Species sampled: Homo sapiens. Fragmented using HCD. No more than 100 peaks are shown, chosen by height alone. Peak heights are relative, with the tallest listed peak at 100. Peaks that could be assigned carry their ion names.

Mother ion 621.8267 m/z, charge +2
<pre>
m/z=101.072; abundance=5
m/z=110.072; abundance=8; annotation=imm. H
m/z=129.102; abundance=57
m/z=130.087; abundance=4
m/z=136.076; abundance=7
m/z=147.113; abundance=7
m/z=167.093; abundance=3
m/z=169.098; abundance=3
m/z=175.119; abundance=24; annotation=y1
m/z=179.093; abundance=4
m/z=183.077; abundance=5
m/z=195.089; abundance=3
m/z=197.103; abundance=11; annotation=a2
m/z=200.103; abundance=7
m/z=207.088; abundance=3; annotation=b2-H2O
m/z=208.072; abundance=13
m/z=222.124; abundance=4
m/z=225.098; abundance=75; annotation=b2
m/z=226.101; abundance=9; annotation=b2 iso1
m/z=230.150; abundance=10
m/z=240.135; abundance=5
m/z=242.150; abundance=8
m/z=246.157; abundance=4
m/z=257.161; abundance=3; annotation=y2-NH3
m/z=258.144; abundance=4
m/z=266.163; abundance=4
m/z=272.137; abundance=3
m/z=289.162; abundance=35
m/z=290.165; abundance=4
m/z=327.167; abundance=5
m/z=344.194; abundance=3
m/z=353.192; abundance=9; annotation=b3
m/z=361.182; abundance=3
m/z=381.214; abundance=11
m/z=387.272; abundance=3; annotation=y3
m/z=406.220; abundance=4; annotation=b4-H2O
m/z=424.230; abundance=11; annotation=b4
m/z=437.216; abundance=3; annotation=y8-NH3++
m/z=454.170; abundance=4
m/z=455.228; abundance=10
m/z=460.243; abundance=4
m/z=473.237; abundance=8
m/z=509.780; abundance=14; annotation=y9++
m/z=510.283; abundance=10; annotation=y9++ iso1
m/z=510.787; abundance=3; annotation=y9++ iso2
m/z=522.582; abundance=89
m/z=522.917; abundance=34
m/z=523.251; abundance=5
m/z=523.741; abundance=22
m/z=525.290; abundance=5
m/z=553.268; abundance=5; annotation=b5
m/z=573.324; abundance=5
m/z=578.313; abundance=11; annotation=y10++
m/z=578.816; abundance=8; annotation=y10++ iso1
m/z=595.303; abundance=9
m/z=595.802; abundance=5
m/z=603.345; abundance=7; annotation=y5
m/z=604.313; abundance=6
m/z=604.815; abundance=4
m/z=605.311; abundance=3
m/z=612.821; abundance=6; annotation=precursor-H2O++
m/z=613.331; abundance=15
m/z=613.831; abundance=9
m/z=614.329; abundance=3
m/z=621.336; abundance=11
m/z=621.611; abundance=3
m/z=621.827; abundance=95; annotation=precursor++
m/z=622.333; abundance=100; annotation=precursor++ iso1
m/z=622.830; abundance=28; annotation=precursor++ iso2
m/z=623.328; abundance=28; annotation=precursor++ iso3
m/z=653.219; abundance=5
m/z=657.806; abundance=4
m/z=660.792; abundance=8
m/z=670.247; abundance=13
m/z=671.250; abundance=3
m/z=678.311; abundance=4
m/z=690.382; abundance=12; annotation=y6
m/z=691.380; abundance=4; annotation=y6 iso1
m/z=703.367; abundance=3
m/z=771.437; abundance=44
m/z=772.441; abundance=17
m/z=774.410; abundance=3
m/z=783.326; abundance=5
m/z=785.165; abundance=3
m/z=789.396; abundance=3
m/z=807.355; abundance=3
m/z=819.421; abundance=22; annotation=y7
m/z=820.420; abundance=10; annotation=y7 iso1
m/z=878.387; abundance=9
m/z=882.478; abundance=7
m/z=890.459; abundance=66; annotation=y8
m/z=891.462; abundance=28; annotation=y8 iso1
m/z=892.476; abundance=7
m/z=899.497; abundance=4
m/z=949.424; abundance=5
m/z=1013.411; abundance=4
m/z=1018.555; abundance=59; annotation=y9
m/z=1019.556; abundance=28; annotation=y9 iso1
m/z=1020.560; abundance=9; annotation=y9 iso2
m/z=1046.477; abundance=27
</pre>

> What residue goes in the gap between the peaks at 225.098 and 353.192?
Gap: 128.094 | Match: lysine (K) | Residue mass: 128.095

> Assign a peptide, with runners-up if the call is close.
SHKAESSELVR - 0.99

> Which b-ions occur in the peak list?
b2, b3, b4 and b5.

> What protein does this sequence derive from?
Transmembrane prolyl 4-hydroxylase (P4HTM, Q9NXG6), residues 263 to 273.